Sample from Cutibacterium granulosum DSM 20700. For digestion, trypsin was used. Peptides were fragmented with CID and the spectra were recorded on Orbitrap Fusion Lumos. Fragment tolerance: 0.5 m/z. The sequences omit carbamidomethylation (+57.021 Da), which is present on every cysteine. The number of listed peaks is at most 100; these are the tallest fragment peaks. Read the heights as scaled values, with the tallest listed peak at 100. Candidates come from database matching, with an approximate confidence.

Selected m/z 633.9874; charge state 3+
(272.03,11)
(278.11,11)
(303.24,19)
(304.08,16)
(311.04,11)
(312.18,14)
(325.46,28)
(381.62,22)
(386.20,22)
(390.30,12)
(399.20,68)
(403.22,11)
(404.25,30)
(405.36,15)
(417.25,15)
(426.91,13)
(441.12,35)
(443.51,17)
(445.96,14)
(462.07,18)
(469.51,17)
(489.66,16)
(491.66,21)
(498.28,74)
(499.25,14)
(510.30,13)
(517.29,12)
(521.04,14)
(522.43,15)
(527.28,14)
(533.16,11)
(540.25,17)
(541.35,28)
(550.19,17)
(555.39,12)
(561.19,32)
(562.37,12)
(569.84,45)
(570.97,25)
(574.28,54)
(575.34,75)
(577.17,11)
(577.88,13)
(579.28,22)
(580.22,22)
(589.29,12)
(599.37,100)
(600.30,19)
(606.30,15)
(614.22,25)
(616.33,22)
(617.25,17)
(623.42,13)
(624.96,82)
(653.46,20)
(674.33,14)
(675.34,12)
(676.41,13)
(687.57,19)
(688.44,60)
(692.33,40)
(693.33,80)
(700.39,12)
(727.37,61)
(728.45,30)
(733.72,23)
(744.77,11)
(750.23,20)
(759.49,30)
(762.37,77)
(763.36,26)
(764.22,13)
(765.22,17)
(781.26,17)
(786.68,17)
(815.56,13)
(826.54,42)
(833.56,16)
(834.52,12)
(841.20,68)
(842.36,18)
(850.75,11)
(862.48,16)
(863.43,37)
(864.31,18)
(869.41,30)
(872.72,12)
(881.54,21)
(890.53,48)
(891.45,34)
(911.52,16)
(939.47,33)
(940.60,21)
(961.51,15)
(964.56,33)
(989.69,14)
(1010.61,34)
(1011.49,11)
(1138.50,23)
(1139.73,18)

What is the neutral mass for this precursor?
Evaluating 3 × (m/z − 1.00728) gives 1898.940 Da.

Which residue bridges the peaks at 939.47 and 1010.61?
The spacing of 71.14 matches alanine (A), whose residue mass is 71.04.

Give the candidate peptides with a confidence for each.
{"YGPPRPGDVAGAYTVSHR": 0.99}

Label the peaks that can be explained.
y2 at 312.18 | y3 at 399.20 | y4 at 498.28 | y5 at 599.37 | y6 at 762.37 | y7 at 833.56 | y8 at 890.53 | y9 at 961.51 | y17++ at 869.41 | b9 at 939.47 | b10 at 1010.61 | b12 at 1138.50 | b12++ at 569.84 | b17++ at 863.43 | y4 13C at 499.25 | y5 13C at 600.30 | y6 13C at 763.36 | y8 13C at 891.45 | b9 13C at 940.60 | b10 13C at 1011.49

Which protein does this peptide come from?
UDP-glucose 4-epimerase (H641_03365, U1F035), residues 279 to 296.

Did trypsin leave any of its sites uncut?
Zero.

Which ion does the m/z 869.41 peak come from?
What appears at m/z 869.41 is y17++, namely the last 17 residues (GPPRPGDVAGAYTVSHR), charge 2+.